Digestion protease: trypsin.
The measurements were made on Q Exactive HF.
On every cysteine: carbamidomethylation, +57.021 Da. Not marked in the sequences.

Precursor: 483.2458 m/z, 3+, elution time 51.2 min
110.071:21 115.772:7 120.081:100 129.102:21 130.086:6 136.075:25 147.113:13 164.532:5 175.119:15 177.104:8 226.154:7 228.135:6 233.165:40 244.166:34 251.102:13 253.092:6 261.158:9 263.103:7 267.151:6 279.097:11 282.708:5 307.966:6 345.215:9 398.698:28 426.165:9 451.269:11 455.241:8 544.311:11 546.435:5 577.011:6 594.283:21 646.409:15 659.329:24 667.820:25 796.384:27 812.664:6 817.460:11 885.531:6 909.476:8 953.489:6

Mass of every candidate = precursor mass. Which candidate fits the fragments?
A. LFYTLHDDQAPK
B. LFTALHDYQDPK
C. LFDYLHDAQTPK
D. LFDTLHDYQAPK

Select C (LFDYLHDAQTPK). b and y ions matched in the spectrum: 5 for A, 5 for B, 12 for C and 5 for D.

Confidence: secure, 99%
Peak labels: 110.07: immonium H, 120.08: immonium F, 129.10: y1-H2O, 130.09: y1-NH3, 136.08: immonium Y, 147.11: y1, 226.15: y2-H2O, 228.14: y4-H2O^2, 233.17: a2, 244.17: y2, 251.10: internal DY-CO, 253.09: internal HD, 261.16: b2, 263.10: internal FD, 279.10: internal DY, 345.22: y3, 398.70: y7^2, 426.17: internal FDY, 455.24: y8^2, 544.31: y5, 594.28: y10^2, 659.33: y6, 667.82: y11^2, 796.38: y7, 909.48: y8